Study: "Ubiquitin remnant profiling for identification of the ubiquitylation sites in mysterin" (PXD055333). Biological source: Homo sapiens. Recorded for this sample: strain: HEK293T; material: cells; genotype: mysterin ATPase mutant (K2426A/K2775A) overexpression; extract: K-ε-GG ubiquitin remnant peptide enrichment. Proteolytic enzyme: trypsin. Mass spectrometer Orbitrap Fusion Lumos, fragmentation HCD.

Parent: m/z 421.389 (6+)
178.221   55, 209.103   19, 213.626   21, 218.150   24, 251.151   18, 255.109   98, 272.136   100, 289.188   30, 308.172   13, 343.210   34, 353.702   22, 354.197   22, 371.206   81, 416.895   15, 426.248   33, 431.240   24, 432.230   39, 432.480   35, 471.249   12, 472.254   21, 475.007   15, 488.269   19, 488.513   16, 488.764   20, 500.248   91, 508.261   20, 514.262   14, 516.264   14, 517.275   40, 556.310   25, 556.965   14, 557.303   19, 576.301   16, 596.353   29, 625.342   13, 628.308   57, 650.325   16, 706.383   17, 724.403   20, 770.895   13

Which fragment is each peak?
218.150 y2, 289.188 y3, 426.248 y4, 213.626 y4^2, 596.353 y6, 724.403 y7, 431.240 y8^2, 556.310 y10^2, 416.895 y11^3, 706.383 y12^2, 471.249 y12^3, 770.895 y13^2, 514.262 y13^3, 272.136 b2, 371.206 b3, 500.248 b4, 628.308 b5, 354.197 y7-NH3^2, 255.109 b2-NH3, 343.210 a3, 472.254 a4, 209.103 int HA, 251.151 int HL, 308.172 int AVH

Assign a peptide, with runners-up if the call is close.
DRVEQIK[GG]EYHHLHQAVHAAK (confidence 99%)